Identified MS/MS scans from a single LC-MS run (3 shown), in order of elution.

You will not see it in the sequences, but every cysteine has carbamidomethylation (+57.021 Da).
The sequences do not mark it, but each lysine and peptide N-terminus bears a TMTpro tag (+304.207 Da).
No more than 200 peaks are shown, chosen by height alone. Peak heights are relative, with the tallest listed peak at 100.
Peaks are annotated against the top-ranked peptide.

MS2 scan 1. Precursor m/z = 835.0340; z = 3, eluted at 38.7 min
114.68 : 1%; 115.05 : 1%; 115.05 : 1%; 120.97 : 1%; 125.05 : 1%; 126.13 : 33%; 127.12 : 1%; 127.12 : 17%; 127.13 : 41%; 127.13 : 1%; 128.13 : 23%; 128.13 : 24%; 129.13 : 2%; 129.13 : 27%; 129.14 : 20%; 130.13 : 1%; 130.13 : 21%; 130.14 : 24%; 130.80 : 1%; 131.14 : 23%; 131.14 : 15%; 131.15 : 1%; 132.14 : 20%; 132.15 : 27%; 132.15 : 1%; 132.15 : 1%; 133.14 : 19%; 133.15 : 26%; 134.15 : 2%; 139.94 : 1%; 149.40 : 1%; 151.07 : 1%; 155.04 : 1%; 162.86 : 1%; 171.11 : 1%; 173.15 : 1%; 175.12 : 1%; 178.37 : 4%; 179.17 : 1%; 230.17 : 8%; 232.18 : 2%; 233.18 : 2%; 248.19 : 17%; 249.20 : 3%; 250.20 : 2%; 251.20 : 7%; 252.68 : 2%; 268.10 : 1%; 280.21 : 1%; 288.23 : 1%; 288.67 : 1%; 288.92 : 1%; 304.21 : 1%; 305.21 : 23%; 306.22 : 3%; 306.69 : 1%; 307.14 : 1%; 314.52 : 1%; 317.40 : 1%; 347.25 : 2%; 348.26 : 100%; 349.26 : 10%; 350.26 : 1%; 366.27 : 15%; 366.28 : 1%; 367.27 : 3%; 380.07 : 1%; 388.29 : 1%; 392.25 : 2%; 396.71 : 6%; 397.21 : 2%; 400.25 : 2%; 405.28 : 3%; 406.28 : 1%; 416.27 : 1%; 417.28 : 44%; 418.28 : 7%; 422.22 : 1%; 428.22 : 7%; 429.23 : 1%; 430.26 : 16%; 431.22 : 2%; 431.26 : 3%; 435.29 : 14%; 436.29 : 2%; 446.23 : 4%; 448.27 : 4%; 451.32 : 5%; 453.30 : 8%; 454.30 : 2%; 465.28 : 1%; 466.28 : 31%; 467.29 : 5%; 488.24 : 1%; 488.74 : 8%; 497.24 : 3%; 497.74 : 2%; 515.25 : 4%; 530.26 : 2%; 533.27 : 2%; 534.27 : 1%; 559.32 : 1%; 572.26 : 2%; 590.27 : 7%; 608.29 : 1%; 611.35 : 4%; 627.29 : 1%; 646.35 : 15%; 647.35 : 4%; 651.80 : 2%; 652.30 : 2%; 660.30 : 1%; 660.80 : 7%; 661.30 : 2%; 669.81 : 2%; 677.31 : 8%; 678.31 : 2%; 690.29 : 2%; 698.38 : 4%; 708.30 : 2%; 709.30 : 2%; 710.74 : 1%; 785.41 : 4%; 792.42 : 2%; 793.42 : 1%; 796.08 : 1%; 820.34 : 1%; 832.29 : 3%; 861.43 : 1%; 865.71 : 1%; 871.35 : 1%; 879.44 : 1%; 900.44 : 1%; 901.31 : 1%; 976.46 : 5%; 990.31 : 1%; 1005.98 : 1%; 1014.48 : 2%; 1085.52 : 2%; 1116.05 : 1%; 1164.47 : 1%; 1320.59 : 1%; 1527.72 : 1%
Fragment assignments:
ion	m/z
y1 +K	451.32
y2 +C	611.35
y3 +S	698.38
y4 +S	785.41
y5 +D	900.44
y6 +N	1014.48
y7 +A	1085.52
b2(2+) +RD	288.67
b4 +TD	792.42
b4(2+)	396.71
b2-NH3	559.32
b5-H3PO4	861.43
b5-H3PO4(2+)	431.22
b6-H3PO4	976.46
b6-H3PO4(2+)	488.74
b9-H3PO4	1320.59
b9-H3PO4(2+)	660.80
tag ion	305.21
reporter ion	126.13
reporter ion	127.12
reporter ion	127.12
reporter ion	127.13
reporter ion	127.13
reporter ion	128.13
reporter ion	128.13
reporter ion	129.13
reporter ion	129.13
reporter ion	129.14
reporter ion	130.13
reporter ion	130.13
reporter ion	130.14
reporter ion	131.14
reporter ion	131.14
reporter ion	131.15
reporter ion	132.14
reporter ion	132.15
reporter ion	132.15
reporter ion	132.15
reporter ion	133.14
reporter ion	133.15
reporter ion	134.15
tag ion+i	306.22
b4(2+)+i	397.21
b9-H3PO4(2+)+i	661.30
b4+i	793.42
Best candidate: RDTDS[+79.9663]DTQDANDSSCK
Conf.: 0.90
Other candidates: none in contention
Chemical formula: C82[13C]14H158N25[15N]4O44PS
Monoisotopic mass: 2502.0827 Da
Precursor mass error: -1.0 ppm
Protein: Disks large-associated protein 4 (Dlgap4, B1AZP2)

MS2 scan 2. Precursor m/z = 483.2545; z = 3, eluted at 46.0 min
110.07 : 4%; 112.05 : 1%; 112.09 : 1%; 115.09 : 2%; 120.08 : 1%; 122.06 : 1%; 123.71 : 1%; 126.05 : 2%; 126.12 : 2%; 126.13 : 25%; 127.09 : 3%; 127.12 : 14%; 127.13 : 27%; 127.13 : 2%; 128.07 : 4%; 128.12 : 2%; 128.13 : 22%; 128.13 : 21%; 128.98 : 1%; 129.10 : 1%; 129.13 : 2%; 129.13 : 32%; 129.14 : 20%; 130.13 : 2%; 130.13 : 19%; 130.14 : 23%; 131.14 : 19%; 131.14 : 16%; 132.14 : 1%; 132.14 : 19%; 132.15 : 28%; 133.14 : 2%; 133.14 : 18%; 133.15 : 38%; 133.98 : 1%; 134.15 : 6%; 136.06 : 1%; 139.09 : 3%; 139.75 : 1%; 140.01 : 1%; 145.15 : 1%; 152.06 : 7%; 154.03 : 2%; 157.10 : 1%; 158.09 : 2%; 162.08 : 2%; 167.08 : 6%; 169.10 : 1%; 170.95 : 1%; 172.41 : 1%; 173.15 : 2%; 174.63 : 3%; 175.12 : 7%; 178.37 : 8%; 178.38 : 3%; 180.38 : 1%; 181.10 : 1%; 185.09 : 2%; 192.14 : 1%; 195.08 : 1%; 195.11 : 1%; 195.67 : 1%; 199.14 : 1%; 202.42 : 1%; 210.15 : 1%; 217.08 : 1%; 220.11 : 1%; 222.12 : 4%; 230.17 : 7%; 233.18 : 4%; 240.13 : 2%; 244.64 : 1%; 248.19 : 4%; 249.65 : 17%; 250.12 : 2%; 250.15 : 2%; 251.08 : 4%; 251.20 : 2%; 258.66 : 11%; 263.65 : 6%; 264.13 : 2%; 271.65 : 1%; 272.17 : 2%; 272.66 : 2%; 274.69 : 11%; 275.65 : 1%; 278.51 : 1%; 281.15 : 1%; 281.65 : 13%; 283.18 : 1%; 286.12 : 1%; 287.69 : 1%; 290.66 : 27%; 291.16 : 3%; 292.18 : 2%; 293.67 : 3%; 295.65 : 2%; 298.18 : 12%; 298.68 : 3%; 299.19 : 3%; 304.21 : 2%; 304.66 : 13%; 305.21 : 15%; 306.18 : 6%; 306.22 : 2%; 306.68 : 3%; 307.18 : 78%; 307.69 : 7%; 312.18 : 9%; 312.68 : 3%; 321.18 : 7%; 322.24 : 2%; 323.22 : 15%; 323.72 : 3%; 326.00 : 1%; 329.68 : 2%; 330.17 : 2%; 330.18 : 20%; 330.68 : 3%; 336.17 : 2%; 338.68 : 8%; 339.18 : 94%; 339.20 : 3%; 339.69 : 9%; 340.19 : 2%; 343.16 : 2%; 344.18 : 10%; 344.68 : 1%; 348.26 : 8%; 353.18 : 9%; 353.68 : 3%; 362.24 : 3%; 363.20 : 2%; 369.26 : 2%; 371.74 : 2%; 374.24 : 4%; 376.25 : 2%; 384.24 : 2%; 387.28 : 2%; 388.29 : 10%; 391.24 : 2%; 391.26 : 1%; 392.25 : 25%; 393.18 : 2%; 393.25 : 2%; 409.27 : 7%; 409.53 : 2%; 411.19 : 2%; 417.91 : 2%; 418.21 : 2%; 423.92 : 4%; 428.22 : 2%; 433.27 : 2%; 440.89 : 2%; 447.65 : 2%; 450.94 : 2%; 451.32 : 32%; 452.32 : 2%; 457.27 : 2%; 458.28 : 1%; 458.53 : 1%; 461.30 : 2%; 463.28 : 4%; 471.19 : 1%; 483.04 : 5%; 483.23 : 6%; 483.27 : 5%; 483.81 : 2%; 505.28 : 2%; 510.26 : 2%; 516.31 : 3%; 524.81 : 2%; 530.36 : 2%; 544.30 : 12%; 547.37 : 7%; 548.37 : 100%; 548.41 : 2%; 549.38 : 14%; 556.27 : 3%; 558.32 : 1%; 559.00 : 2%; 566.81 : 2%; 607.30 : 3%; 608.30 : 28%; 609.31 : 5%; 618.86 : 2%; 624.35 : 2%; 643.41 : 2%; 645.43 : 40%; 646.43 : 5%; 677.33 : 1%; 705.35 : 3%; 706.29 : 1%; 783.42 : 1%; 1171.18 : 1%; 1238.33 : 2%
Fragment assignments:
ion	m/z
y1 +K	451.32
y2 +P	548.37
y2(2+)	274.69
y3 +P	645.43
y3(2+)	323.22
y4(2+) +P	371.74
b1 +S	392.25
y2-H2O	530.36
b3-H3PO4	608.30
b4-H3PO4	705.35
tag ion	305.21
reporter ion	126.12
reporter ion	126.13
reporter ion	127.12
reporter ion	127.13
reporter ion	127.13
reporter ion	128.12
reporter ion	128.13
reporter ion	128.13
reporter ion	129.13
reporter ion	129.13
reporter ion	129.14
reporter ion	130.13
reporter ion	130.13
reporter ion	130.14
reporter ion	131.14
reporter ion	131.14
reporter ion	132.14
reporter ion	132.14
reporter ion	132.15
reporter ion	133.14
reporter ion	133.14
reporter ion	133.15
reporter ion	134.15
tag ion+i	306.22
y3(2+)+i	323.72
b1+i	393.25
y1+i	452.32
y2+i	549.38
b3-H3PO4+i	609.31
y3+i	646.43
Best candidate: SM[+15.9949]S[+79.9663]PPPK
Conf.: 0.98
Other candidates: none in contention
Chemical formula: C48[13C]14H105N10[15N]4O20PS
Monoisotopic mass: 1446.7439 Da
Precursor mass error: -1.5 ppm
Protein: Serine/arginine-rich splicing factor 6 (Srsf6, Q3TWW8)

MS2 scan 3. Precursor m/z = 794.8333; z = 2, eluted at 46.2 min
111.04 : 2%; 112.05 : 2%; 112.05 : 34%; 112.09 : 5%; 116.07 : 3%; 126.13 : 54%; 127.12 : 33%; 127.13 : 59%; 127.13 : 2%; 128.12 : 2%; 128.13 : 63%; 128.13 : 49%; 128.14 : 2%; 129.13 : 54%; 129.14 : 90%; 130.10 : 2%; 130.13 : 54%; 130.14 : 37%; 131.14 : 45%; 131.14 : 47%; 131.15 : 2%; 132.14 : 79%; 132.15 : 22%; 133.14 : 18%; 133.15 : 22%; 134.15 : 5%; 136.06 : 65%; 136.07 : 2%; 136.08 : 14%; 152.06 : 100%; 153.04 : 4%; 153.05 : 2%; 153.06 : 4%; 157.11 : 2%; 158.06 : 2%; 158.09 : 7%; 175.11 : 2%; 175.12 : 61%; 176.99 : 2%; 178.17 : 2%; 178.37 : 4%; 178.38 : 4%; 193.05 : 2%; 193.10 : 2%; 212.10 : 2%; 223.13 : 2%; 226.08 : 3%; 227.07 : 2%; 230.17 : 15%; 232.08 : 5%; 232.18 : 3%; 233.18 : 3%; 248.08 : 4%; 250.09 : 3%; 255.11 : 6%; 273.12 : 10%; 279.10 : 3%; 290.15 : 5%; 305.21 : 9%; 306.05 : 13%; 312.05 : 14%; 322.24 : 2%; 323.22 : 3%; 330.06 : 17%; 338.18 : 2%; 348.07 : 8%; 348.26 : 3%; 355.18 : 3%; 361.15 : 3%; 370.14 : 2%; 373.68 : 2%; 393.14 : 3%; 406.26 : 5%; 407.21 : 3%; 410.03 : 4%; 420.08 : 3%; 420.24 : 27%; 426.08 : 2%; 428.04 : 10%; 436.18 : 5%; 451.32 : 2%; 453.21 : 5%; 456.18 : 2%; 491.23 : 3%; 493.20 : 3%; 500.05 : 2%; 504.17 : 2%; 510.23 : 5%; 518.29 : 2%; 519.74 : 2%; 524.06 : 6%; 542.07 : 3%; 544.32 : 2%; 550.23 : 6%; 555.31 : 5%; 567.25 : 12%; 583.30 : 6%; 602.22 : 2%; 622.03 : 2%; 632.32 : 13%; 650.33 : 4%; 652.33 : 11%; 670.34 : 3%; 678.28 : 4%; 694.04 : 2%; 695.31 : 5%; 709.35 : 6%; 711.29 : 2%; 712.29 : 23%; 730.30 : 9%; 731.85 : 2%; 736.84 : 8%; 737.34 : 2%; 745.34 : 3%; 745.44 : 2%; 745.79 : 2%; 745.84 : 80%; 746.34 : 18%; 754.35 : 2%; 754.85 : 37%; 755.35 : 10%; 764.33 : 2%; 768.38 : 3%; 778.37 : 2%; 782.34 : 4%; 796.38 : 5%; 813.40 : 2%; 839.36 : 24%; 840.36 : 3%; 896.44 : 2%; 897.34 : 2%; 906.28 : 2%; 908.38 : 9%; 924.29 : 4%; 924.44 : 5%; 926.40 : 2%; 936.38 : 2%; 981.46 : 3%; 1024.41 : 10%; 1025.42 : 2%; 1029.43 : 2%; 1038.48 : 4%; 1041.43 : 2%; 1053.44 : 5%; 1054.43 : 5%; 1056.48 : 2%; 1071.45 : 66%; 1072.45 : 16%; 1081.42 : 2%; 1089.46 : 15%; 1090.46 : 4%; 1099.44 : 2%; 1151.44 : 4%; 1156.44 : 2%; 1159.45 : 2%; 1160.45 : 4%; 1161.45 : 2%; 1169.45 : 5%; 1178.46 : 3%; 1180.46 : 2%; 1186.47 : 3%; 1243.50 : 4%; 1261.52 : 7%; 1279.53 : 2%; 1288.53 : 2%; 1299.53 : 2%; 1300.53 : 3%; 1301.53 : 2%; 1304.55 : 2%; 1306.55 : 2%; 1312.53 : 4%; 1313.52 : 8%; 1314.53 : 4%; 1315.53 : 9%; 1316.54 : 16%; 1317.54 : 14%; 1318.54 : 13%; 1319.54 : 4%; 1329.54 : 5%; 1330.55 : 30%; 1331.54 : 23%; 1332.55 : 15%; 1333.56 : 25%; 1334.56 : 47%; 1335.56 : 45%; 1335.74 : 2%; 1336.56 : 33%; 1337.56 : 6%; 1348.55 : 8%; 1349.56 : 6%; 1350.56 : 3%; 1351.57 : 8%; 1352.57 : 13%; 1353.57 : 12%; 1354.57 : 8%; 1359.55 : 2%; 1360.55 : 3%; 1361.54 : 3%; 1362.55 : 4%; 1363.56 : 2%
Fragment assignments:
ion	m/z
y1 +R	175.12
y2 +D	290.15
y3 +Y	453.21
y4 +G	510.23
y5 +G	567.25
y6 +Q	695.31
y7 +S	782.34
y8 +G	839.36
b1 +D	420.24
b2 +Y	583.30
b9	1299.53
y1-H2O	157.11
y1-NH3	158.09
y2-NH3	273.12
y3-NH3	436.18
y4-NH3	493.20
y5-NH3	550.23
y6-NH3	678.28
y7-H2O	764.33
y9-H3PO4	908.38
y10-H3PO4	1071.45
b3-H3PO4	652.33
b4-H3PO4	709.35
b6-H3PO4	924.44
b7-H3PO4	981.46
b8-H3PO4	1038.48
a2	555.31
precursor-H3PO4(2+)	745.84
int. GGYD	393.14
imm R-NH3	112.09
imm Y	136.08
tag ion	305.21
reporter ion	126.13
reporter ion	127.12
reporter ion	127.13
reporter ion	127.13
reporter ion	128.12
reporter ion	128.13
reporter ion	128.13
reporter ion	128.14
reporter ion	129.13
reporter ion	129.14
reporter ion	130.13
reporter ion	130.14
reporter ion	131.14
reporter ion	131.14
reporter ion	131.15
reporter ion	132.14
reporter ion	132.15
reporter ion	133.14
reporter ion	133.15
reporter ion	134.15
precursor-H3PO4(2+)+i	746.34
y8+i	840.36
y10-H3PO4+i	1072.45
Best candidate: DYS[+79.9663]GSQGGYDR
Conf.: 0.99
Other candidates: none in contention
Chemical formula: C57[13C]7H95N16[15N]2O27P
Monoisotopic mass: 1587.6527 Da
Precursor mass error: -0.4 ppm
Protein: RNA-binding protein 3 (Rbm3, O89086)

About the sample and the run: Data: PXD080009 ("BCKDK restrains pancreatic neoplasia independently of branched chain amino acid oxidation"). In terms of species, the sample is from Mus musculus. Mouse pancreas tissue from a KRAS G12D PanIN model was analysed to study the role of BCKDK and BCKDH complex loss in pancreatic neoplasia. Phosphopeptides were enriched and quantified with TMT 16-plex labelling. Sample details: material: pancreas tissue; extract: phosphopeptide enrichment (Fe-NTA). The proteins had been digested by trypsin. Spectra from Orbitrap Fusion Lumos, fragmentation method HCD.